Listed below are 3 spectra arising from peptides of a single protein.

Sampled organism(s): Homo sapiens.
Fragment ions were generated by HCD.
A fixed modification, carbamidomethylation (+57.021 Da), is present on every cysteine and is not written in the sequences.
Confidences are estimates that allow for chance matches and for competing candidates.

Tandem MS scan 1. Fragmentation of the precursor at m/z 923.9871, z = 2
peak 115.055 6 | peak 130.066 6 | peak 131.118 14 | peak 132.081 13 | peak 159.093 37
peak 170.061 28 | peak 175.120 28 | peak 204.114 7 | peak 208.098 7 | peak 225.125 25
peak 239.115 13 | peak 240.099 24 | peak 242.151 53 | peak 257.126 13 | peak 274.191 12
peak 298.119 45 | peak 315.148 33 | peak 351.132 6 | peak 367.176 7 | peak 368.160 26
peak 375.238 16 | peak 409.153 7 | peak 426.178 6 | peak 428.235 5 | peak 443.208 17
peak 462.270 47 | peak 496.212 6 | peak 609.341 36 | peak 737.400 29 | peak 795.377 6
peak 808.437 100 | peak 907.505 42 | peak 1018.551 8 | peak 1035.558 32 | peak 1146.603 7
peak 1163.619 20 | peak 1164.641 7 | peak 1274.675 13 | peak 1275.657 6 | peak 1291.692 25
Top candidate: LQWQQQQVAQFSTVR (confidence 99%)
Ions assigned: 808.437 -> y7, 242.151 -> b2, 462.270 -> y4, 907.505 -> y8, 159.093 -> imm(W), 609.341 -> y5, 315.148 -> internal QW, 1035.558 -> y9, 737.400 -> y6, 175.120 -> y1, 225.125 -> b2-NH3, 1291.692 -> y11, 1163.619 -> y10, 443.208 -> internal QWQ, 375.238 -> y3, 1274.675 -> y11-NH3, 257.126 -> internal QQ, 274.191 -> y2, 1018.551 -> y9-NH3, 1146.603 -> y10-NH3, 795.377 -> b6-NH3, 428.235 -> b3

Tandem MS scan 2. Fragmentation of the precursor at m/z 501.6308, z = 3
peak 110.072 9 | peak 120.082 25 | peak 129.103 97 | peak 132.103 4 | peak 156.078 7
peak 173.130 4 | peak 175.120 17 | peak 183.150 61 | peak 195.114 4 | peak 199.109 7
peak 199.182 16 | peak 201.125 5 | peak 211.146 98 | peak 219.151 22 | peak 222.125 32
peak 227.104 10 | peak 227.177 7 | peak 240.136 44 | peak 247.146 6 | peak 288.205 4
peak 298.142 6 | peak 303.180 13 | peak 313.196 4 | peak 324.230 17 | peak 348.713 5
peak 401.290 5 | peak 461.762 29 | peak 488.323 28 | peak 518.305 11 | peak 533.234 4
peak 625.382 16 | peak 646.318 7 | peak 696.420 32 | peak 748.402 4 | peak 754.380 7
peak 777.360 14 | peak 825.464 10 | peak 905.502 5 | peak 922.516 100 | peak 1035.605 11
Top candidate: EKPLLPEAHSLIR (confidence 99%)
Ions assigned: 922.516 -> y8, 211.146 -> internal PL, 183.150 -> internal PL-CO, 240.136 -> b2-H2O, 696.420 -> y6, 461.762 -> y8 2+, 488.323 -> y4, 175.120 -> y1, 324.230 -> internal PLL, 625.382 -> y5, 199.182 -> internal LL-CO, 1035.605 -> y9, 518.305 -> y9 2+, 227.104 -> internal PE, 825.464 -> y7, 110.072 -> imm(H), 227.177 -> internal LL, 199.109 -> internal PE-CO, 298.142 -> internal PEA, 348.713 -> y6 2+, 401.290 -> y3, 201.125 -> internal SL, 173.130 -> internal SL-CO, 288.205 -> y2, 313.196 -> y5 2+

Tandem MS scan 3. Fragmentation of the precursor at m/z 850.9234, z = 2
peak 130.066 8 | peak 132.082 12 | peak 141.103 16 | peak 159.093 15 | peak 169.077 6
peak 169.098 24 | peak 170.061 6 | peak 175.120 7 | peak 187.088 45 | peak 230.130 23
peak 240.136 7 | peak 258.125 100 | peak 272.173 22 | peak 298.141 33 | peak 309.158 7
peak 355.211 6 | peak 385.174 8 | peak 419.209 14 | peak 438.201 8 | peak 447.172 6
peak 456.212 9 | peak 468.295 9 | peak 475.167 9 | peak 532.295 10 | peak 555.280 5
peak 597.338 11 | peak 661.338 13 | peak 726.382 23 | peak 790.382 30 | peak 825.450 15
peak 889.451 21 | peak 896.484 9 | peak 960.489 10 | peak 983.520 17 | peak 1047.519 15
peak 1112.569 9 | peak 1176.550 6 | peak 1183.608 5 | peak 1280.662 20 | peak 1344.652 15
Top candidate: AWVPAESAVEELM[Oxidation]PR (confidence 98%)
Ions assigned: 258.125 -> b2, 298.141 -> internal PAE, 790.382 -> y6, 169.098 -> internal PA, 230.130 -> a2, 726.382 -> y6-CH4SO, 272.173 -> y2, 889.451 -> y7, 1280.662 -> y12-CH4SO, 983.520 -> y9-CH4SO, 141.103 -> internal PA-CO, 825.450 -> y7-CH4SO, 1047.519 -> y9, 159.093 -> imm(W), 1344.652 -> y12, 419.209 -> y3, 661.338 -> y5, 597.338 -> y5-CH4SO, 960.489 -> y8, 532.295 -> y4, 1112.569 -> y10-CH4SO, 456.212 -> internal PAESA, 468.295 -> y4-CH4SO, 896.484 -> y8-CH4SO, 385.174 -> internal PAES, 175.120 -> y1, 355.211 -> y3-CH4SO, 1183.608 -> y11-CH4SO, 555.280 -> internal PAESAV

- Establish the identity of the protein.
  Gem-associated protein 2 (GEMIN2, O14893).

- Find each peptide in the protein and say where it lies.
  AWVPAESAVEELMPR (13-27), LQWQQQQVAQFSTVR (100-114), EKPLLPEAHSLIR (223-235).

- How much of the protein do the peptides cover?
  In residues: 43 of 280, or 15%.